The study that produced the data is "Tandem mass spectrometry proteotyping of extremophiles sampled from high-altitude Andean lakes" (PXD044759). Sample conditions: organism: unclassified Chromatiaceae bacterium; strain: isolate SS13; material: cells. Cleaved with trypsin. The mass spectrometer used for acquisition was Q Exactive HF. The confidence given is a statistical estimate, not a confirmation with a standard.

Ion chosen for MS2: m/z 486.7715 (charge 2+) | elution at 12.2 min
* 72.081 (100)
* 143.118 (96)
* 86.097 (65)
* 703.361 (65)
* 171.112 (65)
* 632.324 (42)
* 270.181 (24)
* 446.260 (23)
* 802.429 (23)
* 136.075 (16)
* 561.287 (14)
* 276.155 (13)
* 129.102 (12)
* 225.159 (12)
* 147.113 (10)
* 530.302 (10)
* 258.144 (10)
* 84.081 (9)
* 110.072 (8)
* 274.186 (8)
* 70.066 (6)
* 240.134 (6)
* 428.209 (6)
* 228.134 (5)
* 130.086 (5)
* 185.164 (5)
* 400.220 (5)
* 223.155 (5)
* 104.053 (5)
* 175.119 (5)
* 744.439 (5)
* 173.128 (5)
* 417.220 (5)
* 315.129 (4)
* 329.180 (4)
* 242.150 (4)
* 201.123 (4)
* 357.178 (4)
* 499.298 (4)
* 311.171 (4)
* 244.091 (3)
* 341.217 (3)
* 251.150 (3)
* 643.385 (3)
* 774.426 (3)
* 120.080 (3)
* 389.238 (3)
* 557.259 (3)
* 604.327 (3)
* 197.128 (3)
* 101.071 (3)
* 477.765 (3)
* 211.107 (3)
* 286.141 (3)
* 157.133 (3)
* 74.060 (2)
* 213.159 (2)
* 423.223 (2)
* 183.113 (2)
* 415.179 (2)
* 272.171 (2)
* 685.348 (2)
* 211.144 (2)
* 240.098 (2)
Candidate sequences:
  GLVAADGLEK 0.99
Modified residues: none
Precursor error: -0.3 ppm
Matched intensity: 79%
Precursor neutral mass: 971.528 Da
Identified fragments: 72.081 -> imm V; 84.081 -> imm K-NH3; 86.097 -> imm L/I; 129.102 -> y_1-H2O+; 130.086 -> y_1-NH3+; 143.118 -> a_2+; 147.113 -> y_1+; 171.112 -> b_2+; 185.164 -> int(LV-CO); 213.159 -> int(LV); 242.150 -> int(VAA); 244.091 -> int(ADG); 258.144 -> y_2-H2O+; 270.181 -> b_3+; 276.155 -> y_2+; 286.141 -> int(DGL); 315.129 -> int(AADG); 341.217 -> b_4+; 357.178 -> int(VAAD); 389.238 -> y_3+; 415.179 -> int(DGLE); 446.260 -> y_4+; 477.765 -> p-H2O++; 561.287 -> y_5+; 632.324 -> y_6+; 685.348 -> y_7-H2O+; 703.361 -> y_7+; 802.429 -> y_8+